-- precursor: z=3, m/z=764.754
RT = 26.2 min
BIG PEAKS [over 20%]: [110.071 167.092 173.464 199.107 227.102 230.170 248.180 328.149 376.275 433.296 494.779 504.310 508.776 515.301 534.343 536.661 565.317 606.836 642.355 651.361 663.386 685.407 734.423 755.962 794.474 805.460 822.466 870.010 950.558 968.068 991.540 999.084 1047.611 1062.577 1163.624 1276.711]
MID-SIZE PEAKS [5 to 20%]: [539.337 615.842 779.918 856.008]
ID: [TMT6plex]-VADVAHH[Carbamidomethyl]ITAWAAETGK[TMT6plex]
How sure: 90%
Modified residues: a TMT 6/10/11-plex tag on the N-terminus, carbamidomethylation on H7 and a TMT 6/10/11-plex tag on K17
Chemical formula: C97[13C]8H164N26[15N]2O29
Calculated monoisotopic mass: 2291.2428 Da
Matched intensity: 57%
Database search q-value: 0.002
Taxon: Chaetomium thermophilum
Measured neutral mass: 2291.240 Da
Explained peaks: y1 376.275, y2 433.296, y3 534.343, y4 663.386, y5 734.423, y6 805.460, y7 991.540, y8 1062.577, y9 1163.624, y10 1276.711, b3 515.301, b5 685.407, b6 822.466, b7^2 508.776, b8^2 565.317, b9^2 615.842, b10^2 651.361, b12^2 779.918, b9-H2O^2 606.836, b10-H2O^2 642.355, a6 794.474, imm. H 110.071, whole tag 230.170

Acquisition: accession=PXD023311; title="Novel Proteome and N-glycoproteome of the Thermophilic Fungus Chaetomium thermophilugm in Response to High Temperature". The sample comes from Thermochaetoides thermophila. Sample conditions: strain: CGMCC 3.17990; material: mycelium; medium: CCM medium; time: 3 days growth; temperature: 30, 50 and 55 °C mixed in one TMT set; fraction: 14. Proteins were cut into peptides with trypsin. Tandem mass spectra were obtained on Q Exactive Plus by means of HCD fragmentation.